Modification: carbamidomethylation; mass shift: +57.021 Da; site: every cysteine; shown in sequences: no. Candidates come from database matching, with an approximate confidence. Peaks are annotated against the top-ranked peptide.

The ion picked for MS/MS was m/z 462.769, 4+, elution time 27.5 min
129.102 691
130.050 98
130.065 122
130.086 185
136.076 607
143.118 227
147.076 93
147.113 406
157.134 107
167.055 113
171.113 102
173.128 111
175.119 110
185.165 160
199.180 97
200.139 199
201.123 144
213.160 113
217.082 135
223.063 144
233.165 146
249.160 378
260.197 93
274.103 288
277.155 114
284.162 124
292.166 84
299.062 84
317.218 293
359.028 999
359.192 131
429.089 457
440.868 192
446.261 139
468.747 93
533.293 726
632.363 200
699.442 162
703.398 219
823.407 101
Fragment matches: y(1) = 147.11, y(2) = 260.20, y(3) = 317.22, y(4) = 446.26, y(5) = 533.29, y(6) = 632.36, y(7) = 703.40, b(2) = 277.16, y(1)-H2O = 129.10, y(1)-NH3 = 130.09, a(2) = 249.16, int. SEG = 274.10, imm Y = 136.08
Candidates: {"IYKEN[+0.9840]GKVIVAVSEGIK": 0.80}

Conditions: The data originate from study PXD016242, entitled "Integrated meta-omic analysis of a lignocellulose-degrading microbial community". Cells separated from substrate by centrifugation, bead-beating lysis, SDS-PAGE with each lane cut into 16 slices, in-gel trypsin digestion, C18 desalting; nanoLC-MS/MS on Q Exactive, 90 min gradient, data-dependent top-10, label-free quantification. Sample details: organism: SEM1b microbial consortium (Ruminiclostridium thermocellum, Coprothermobacter proteolyticus, Methanothermobacter thermautotrophicus and others); material: cells from culture; medium: spruce cellulose medium; time: 23 h. The protease used was trypsin. The peptide ions were fragmented by HCD; the mass spectrometer was Q Exactive.